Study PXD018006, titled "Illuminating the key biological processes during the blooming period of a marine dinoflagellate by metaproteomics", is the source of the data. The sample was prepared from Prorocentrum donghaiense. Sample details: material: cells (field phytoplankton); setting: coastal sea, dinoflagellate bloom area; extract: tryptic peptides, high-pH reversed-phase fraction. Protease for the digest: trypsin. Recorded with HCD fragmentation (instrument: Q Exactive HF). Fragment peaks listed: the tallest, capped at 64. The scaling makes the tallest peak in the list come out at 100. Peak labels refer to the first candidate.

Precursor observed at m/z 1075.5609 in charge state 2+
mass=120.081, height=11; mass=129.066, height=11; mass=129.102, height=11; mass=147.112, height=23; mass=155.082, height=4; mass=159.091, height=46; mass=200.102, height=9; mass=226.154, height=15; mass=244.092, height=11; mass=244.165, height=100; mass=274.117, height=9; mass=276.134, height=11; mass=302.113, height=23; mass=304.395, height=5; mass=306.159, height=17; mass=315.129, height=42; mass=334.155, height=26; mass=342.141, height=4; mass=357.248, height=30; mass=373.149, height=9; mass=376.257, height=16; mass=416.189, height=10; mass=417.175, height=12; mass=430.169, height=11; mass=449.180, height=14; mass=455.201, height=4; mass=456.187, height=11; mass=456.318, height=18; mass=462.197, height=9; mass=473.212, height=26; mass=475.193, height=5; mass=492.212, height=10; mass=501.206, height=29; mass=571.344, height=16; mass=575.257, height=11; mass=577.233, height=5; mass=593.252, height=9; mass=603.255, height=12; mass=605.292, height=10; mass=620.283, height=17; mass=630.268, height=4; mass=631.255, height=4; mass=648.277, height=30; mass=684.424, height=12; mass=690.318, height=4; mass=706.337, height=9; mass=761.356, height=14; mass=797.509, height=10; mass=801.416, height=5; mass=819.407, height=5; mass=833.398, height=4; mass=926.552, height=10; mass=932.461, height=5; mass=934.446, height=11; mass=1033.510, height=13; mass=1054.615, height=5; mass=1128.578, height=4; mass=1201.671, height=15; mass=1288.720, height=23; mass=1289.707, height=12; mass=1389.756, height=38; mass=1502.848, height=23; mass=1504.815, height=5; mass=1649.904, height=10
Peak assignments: 147.112 (y(1)), 244.165 (y(2)), 357.248 (y(3)), 456.318 (y(4)), 571.344 (y(5)), 684.424 (y(6)), 797.509 (y(7)), 926.552 (y(8)), 1054.615 (y(9)), 1201.671 (y(10)), 1288.720 (y(11)), 1389.756 (y(12)), 1502.848 (y(13)), 1649.904 (y(14)), 129.066 (b(2)), 200.102 (b(3)), 315.129 (b(4)), 501.206 (b(5)), 648.277 (b(6)), 761.356 (b(7)), 129.102 (y(1)-H2O), 226.154 (y(2)-H2O), 630.268 (b(6)-H2O), 473.212 (a(5)), 620.283 (a(6)), 244.092 (int(GAD)), 274.117 (int(DW-CO)), 276.134 (int(FQ)), 302.113 (int(DW)), 306.159 (int(WF-CO)), 334.155 (int(WF)), 373.149 (int(ADW)), 430.169 (int(GADW)), 449.180 (int(DWF)), 120.081 (imm(F)), 159.091 (imm(W))
Proposed sequence: AGADWFITSFQEILDVLPK
Conf.: near certain
Calculated mass: 2149.1096 Da
Precursor error: -1.1 ppm
Share of listed intensity explained: 77%
Cleavages seen: 17 of 18
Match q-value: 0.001
Residues whose order the peaks leave open: A1-G2